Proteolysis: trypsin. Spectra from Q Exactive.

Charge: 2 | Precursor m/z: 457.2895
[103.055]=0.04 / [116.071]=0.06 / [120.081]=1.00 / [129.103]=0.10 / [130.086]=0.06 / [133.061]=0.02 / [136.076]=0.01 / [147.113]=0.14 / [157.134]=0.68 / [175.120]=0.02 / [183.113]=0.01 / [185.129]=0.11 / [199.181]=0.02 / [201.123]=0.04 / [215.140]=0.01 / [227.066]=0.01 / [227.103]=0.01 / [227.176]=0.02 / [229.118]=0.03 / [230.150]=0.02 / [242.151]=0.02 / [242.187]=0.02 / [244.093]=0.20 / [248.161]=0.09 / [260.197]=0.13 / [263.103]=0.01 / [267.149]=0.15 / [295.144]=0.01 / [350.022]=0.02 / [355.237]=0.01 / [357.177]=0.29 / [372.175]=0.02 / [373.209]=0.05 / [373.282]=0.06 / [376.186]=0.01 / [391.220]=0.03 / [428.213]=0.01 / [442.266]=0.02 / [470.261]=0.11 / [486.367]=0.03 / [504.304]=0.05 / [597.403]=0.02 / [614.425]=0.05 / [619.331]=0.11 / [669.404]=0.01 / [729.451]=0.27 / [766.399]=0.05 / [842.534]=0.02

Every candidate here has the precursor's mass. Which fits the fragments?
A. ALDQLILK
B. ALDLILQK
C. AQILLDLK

Answer: A (ALDQLILK).

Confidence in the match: 99%
Peak annotations:
y1-H2O 129.10
y1-NH3 130.09
y1 147.11
a2 157.13
b2 185.13
y2-H2O 242.19
y2 260.20
internal QLI 355.24
internal LDQ 357.18
y3 373.28
b4 428.21
internal LDQL 470.26
y4 486.37
y5-NH3 597.40
y5 614.43
y6 729.45
y7 842.53